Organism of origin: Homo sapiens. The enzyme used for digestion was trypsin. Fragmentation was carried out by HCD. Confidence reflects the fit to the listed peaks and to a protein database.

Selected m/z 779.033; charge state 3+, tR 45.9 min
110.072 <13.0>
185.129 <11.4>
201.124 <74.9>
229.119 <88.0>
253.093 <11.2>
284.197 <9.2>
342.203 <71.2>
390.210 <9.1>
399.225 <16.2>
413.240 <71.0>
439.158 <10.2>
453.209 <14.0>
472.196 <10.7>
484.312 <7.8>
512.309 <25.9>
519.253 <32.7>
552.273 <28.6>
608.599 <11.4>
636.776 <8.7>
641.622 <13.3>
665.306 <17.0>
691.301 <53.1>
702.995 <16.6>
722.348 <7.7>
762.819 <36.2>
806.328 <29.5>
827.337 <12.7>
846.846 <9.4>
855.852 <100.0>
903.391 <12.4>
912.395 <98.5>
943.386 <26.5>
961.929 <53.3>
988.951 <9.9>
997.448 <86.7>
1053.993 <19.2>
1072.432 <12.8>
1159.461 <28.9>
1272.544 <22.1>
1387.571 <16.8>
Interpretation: N[Deamidated]LIAVLGEHDLSEHDGDEQSR - confident, 99%
Mods: deamidation on N1; Calculated monoisotopic mass: 2334.0724 Da; Species: Homo sapiens; Measured neutral mass: 2334.077 Da
Interpreted peaks: 855.852 (y15²⁺) | 912.395 (y16²⁺) | 229.119 (b2) | 997.448 (y18²⁺) | 201.124 (a2) | 342.203 (b3) | 413.240 (b4) | 961.929 (y17²⁺) | 691.301 (y6) | 762.819 (y13²⁺) | 519.253 (y4) | 806.328 (y7) | 1159.461 (y10) | 943.386 (y8) | 512.309 (b5) | 1272.544 (y11) | 1053.993 (y19²⁺) | 1387.571 (y12) | 702.995 (y19³⁺) | 399.225 (internal VLGE) | 453.209 (internal HDLS) | 110.072 (immonium H) | 1072.432 (y9) | 827.337 (y14²⁺) | 903.391 (y16-H2O²⁺) | 185.129 (internal IA) | 253.093 (internal HD) | 472.196 (y8²⁺) | 439.158 (internal GEHD) | 846.846 (y15-H2O²⁺) | 284.197 (internal IAV) | 390.210 (y3) | 636.776 (y11²⁺) | 484.312 (a5)